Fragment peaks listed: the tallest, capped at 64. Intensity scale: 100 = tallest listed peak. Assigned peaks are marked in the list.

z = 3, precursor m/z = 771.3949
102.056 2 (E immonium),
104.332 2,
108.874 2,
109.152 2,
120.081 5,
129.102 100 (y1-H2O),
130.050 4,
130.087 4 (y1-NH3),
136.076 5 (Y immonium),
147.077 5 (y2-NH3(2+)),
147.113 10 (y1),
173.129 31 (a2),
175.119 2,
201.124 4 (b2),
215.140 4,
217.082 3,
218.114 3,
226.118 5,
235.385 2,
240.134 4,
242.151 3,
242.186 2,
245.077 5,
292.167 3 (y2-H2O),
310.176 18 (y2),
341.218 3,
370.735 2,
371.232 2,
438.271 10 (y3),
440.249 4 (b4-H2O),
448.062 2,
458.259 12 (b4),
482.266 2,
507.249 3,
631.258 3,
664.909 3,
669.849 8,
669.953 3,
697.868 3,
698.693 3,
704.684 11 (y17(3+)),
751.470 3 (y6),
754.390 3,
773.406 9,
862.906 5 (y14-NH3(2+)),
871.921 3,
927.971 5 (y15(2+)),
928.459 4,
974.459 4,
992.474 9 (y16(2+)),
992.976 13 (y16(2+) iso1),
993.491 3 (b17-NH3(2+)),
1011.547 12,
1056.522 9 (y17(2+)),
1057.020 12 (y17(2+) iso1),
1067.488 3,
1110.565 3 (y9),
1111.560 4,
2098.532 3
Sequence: SLKELQEMDKDDESLIKYK [fairly confident, 90%]
PTMs: none; Elemental formula: C100H166N24O36S; Theoretical neutral mass: 2311.1617 Da; Bond coverage: 8 of 18; Taxon: Homo sapiens; Order taken from the database: S1-L2, L5-K10, D11-E13, S14-I16

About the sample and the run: Source species: Homo sapiens. The sample: material: peripheral blood mononuclear cells; treatment: inflammatory stimulation plus dexamethasone; extract: cytoplasmic proteins. Digest: trypsin. Acquired with HCD fragmentation.